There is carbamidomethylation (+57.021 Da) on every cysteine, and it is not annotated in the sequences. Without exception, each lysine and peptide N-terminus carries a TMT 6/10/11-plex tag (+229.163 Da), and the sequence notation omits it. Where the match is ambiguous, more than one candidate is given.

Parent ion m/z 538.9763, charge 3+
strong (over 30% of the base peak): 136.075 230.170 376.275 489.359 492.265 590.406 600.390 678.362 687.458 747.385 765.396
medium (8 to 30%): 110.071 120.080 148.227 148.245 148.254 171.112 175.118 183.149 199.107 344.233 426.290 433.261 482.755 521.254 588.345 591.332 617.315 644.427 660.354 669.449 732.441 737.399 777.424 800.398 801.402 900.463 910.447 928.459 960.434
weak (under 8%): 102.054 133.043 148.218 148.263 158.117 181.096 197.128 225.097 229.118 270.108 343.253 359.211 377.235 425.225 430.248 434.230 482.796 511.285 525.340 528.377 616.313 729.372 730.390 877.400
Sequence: FDVSSYPTLK
Probability: 99%
PTMs: only the fixed ones
Formula: C70[13C]8H121N13[15N]2O21
Theoretical neutral mass: 1613.9071 Da
Explained intensity: 68%
Bond coverage: 9 of 9
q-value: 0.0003
Organism: Felis catus
Measured neutral mass: 1613.907 Da
Labelled peaks:
- 120.080: immonium F
- 136.075: immonium Y
- 171.112: PT-CO internal
- 181.096: PT-H2O internal
- 199.107: PT internal
- 230.170: cleaved tag
- 344.233: y4++
- 376.275: y1
- 377.235: b1
- 489.359: y2
- 492.265: b2
- 590.406: y3
- 591.332: b3
- 660.354: b4-H2O
- 669.449: y4-H2O
- 678.362: b4
- 687.458: y4
- 737.399: a5
- 747.385: b5-H2O
- 765.396: b5
- 900.463: a6
- 910.447: b6-H2O
- 928.459: b6

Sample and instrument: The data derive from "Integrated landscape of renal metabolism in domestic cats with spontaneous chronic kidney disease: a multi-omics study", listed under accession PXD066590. organism=Felis catus. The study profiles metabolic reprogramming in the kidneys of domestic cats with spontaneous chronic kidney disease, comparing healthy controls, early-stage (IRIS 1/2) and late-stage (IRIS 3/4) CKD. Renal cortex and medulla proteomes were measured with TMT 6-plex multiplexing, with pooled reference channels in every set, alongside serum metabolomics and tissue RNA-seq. Conditions of this sample: material: kidney cortex. Proteins were proteolysed with trypsin. Acquired on Orbitrap Fusion Lumos.